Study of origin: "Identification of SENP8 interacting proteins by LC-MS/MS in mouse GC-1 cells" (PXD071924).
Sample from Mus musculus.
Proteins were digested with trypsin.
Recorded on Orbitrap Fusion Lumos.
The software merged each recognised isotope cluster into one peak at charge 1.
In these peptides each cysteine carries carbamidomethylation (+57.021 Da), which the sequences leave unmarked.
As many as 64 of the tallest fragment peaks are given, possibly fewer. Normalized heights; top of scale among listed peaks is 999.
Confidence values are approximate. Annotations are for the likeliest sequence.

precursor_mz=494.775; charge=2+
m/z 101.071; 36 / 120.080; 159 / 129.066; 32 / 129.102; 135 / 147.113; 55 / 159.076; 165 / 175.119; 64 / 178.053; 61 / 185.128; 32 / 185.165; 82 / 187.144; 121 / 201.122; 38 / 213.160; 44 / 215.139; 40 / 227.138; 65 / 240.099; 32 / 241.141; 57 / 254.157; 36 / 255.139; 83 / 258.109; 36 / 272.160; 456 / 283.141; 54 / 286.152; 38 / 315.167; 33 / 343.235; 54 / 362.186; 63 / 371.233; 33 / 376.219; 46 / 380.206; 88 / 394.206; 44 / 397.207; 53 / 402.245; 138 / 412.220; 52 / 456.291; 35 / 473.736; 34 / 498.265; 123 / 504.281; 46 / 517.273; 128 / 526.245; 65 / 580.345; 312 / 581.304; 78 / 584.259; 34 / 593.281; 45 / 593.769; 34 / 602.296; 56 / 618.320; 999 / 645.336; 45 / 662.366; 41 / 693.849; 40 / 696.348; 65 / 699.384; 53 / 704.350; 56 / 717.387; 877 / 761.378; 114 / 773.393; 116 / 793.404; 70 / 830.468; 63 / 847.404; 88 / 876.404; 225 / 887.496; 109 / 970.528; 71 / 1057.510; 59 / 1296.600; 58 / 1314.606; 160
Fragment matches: {"175.119": "y1 +R", "402.245": "y3 +VQ", "517.273": "y4 +D", "618.320": "y5 +T", "717.387": "y6 +V", "830.468": "y7 +L", "887.496": "y8 +G", "159.076": "b2 +TG", "272.160": "b3 +L", "371.233": "b4 +V", "286.152": "y2-NH3", "699.384": "y6-H2O", "343.235": "a4", "185.165": "internal LV-CO", "201.122": "internal VT", "213.160": "internal LV", "101.071": "immonium Q"}
Peptide call: TGLVTDVQR
Match confidence: 99%
Runners-up: nothing close
PTMs: none
Intensity explained: 49%
Cleavages seen: 7 of 8
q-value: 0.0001
Protein match: BUD13 homolog (Bud13, Q8R149)
Organism: Mus musculus
Measured neutral mass: 987.535 Da
Order not shown by the fragments: V7-Q8